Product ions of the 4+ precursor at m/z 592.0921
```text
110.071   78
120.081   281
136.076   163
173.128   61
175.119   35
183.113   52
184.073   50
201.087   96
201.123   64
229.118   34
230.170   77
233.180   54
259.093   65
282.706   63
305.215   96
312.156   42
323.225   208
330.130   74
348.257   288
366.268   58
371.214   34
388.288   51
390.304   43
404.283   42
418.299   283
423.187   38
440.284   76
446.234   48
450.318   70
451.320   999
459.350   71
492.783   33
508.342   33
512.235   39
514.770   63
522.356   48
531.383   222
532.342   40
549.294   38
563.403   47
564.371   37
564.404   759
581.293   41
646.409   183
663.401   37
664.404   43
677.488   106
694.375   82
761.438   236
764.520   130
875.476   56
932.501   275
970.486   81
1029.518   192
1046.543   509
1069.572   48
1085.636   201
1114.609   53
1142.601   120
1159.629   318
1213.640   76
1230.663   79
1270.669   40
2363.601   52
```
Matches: {"[+304.2071]-LLDDNGNIAEELSILK[+304.2071]": "99%"}
Mods: a TMTpro tag on the N-terminus and a TMTpro tag on K16; Formula: C92[13C]14H179N21[15N]4O34; Calculated monoisotopic mass: 2364.3397 Da; Precursor error: -0.2 ppm; Bonds covered: 13 of 15; Protein match: Selenoprotein F (Selenof, Q923V8); Organism: Rattus norvegicus; Neutral mass: 2364.339 Da; Stretches of unproven order: E10-L12
Identified fragments: 451.320 y1, 564.404 y2, 1046.543 b7, 1159.629 b8, 418.299 b1, 932.501 b6, 761.438 b4, 531.383 b2, 1029.518 b7-NH3, 646.409 b3, 764.520 y4, 1142.601 b8-NH3, 677.488 y3, 201.087 internal AE, 305.215 tag ion, 1230.663 b9, 1213.640 b9-NH3, 330.130 internal AEE, 259.093 internal EE, 201.123 internal LS, 282.706 y2(2+), 173.128 internal LS-CO, 875.476 b5, 183.113 internal LS-H2O, 390.304 a1, 229.118 internal LD

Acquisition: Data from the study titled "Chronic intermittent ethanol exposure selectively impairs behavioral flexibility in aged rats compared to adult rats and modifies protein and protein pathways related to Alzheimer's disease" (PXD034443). Species: Rattus norvegicus. Digested with trypsin. The instrument was Q Exactive HF.